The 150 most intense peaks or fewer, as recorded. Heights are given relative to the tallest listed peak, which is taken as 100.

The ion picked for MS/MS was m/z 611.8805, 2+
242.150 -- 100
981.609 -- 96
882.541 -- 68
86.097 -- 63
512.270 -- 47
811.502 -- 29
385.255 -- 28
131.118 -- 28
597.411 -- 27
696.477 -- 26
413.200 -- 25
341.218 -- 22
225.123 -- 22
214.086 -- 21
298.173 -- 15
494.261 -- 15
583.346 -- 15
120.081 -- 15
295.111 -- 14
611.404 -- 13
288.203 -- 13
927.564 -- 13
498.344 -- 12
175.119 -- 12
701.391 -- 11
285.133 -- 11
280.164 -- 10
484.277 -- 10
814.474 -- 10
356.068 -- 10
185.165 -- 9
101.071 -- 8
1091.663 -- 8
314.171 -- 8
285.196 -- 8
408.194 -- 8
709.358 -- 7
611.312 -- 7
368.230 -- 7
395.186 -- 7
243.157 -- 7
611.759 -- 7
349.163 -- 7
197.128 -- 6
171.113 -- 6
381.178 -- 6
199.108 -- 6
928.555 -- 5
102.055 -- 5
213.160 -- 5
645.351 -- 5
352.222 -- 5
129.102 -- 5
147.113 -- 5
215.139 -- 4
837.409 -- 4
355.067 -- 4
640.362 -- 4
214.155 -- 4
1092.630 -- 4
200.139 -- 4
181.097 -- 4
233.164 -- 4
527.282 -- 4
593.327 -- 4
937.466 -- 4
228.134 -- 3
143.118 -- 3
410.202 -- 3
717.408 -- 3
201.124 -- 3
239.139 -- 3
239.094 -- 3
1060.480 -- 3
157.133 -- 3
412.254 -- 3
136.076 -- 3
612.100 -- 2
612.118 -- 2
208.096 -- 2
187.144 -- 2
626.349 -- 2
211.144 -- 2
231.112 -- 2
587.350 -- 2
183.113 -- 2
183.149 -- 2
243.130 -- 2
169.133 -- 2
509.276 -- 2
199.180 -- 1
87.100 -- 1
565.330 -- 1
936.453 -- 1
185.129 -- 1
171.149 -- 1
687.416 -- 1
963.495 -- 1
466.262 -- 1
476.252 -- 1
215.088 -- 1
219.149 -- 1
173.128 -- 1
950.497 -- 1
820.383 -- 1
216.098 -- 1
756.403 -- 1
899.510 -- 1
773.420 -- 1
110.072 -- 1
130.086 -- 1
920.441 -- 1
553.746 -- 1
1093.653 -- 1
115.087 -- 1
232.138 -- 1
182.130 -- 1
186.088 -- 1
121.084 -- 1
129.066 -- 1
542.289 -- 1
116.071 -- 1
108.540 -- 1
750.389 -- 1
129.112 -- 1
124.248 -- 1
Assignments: 175.119 y(1) +R; 288.203 y(2) +L; 385.255 y(3) +P; 498.344 y(4) +I; 597.411 y(5) +V; 696.477 y(6) +V; 811.502 y(7) +D; 882.541 y(8) +A; 981.609 y(9) +V; 242.150 b(2) +LQ; 341.218 b(3) +V; 412.254 b(4) +A; 527.282 b(5) +D; 626.349 b(6) +V; 368.230 y(3)-NH3; 1091.663 y(10)-H2O; 225.123 b(2)-NH3; 509.276 b(5)-H2O; 214.155 a(2); 143.118 internal VA-CO; 171.113 internal VA; 183.149 internal IP-CO; 185.165 internal VI-CO; 200.139 internal QV-CO; 211.144 internal IP; 213.160 internal VI; 228.134 internal QV; 314.171 internal DVV; 86.097 Imm-L/I; 101.071 Imm-Q; 87.100 Imm-L/I isotope
Possible sequences:
#1 LQVADVVIPLR, high, 99%
Elemental formula: C56H99N15O15 | Error: +1.6 ppm | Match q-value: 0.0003 | Measured neutral mass: 1221.746 Da

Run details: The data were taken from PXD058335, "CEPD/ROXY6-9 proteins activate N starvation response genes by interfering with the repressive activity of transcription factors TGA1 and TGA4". Species sampled: Arabidopsis thaliana. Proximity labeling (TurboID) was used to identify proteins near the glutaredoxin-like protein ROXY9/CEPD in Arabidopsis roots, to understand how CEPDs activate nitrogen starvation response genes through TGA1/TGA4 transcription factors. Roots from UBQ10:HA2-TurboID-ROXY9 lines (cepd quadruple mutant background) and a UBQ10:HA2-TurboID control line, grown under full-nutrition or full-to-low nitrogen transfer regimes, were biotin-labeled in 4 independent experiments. The sample: strain: Col-0; material: root; treatment: biotin 150 µM, 1 h; extract: streptavidin pull-down of biotinylated proteins. Digest: trypsin. The mass spectrometer was Q Exactive HF. Peaks come from MaxQuant's processed lists, in which most multiply charged fragments are given as 1+.